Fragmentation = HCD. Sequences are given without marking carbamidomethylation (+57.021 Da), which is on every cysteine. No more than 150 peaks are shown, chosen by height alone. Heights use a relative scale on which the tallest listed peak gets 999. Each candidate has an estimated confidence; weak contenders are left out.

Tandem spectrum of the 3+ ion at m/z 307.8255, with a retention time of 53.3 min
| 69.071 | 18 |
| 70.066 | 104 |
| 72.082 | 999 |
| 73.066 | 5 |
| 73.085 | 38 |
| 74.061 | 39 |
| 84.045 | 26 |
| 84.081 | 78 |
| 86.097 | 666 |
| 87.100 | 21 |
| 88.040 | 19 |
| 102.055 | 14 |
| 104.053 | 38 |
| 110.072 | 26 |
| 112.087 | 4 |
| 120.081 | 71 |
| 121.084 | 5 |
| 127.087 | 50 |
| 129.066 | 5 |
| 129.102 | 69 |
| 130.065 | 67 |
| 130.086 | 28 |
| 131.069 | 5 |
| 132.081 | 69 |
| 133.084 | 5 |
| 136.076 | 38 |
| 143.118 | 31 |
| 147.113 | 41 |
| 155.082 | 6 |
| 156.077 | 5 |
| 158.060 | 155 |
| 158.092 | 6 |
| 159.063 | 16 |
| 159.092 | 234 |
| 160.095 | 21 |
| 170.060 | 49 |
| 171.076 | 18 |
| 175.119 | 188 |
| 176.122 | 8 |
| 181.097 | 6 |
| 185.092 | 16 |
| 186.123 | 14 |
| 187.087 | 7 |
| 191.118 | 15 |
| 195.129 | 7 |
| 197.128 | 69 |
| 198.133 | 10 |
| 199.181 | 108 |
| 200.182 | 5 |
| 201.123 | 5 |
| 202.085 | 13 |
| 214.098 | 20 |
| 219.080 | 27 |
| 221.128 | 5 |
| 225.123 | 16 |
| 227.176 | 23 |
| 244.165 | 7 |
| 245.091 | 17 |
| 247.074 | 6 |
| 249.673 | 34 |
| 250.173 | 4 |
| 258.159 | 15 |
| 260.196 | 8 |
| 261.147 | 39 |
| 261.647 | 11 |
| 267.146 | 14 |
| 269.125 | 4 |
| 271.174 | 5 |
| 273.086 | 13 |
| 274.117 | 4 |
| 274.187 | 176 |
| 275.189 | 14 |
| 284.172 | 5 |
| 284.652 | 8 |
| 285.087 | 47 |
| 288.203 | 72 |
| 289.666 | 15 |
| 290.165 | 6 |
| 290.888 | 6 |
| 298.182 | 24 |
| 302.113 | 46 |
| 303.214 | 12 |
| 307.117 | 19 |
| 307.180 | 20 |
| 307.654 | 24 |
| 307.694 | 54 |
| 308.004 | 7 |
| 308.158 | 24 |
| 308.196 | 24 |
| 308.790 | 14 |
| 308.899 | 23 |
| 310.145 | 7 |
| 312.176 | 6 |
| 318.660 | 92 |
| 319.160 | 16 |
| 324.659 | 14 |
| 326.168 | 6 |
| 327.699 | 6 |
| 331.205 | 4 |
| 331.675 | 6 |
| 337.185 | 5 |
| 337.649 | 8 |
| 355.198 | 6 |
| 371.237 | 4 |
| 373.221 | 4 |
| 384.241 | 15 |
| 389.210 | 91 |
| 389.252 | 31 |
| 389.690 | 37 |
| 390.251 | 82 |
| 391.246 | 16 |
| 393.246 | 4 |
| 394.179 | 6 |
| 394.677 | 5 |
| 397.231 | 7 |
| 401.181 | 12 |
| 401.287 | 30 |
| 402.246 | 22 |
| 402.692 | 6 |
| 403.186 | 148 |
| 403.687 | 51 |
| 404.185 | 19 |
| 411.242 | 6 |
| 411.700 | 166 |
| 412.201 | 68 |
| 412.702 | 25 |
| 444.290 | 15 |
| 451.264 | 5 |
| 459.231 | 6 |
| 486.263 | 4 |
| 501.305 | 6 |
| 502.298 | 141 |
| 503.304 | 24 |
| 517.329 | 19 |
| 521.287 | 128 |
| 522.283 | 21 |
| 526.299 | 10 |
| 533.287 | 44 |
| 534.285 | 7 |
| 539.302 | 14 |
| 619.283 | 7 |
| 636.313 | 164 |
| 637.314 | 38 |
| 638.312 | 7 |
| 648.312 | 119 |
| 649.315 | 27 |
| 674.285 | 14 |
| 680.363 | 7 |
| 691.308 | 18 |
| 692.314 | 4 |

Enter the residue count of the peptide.
7 residues.

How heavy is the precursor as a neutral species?
By the relation M = (m/z − 1.00728) × 3, M is 920.455 Da.

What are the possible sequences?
{"VWDMSKR": "99%"}

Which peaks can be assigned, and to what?
72.082 is immonium V | 73.085 is immonium V isotope | 84.081 is immonium K-NH3 | 88.040 is immonium D | 104.053 is immonium M | 112.087 is immonium R-NH3 | 158.092 is y1-NH3 | 159.092 is immonium W | 160.095 is immonium W isotope | 175.119 is y1 | 176.122 is y1 isotope | 219.080 is int. MS | 247.074 is int. DM | 258.159 is a2 | 261.147 is y4++ | 261.647 is y4++ isotope | 274.117 is int. WD-CO | 302.113 is int. WD | 303.214 is y2 | 310.145 is y5-NH3++ | 318.660 is y5++ | 319.160 is y5++ isotope | 373.221 is y3-NH3 | 401.181 is b3 | 402.692 is y6-H2O++ | 403.186 is y6-NH3++ | 403.687 is y6-NH3++ isotope | 404.185 is y6-NH3++ 2nd isotope | 411.700 is y6++ | 412.201 is y6++ isotope | 412.702 is y6++ 2nd isotope | 521.287 is y4 | 619.283 is y5-NH3 | 636.313 is y5 | 637.314 is y5 isotope | 638.312 is y5 2nd isotope

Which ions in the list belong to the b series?
b3.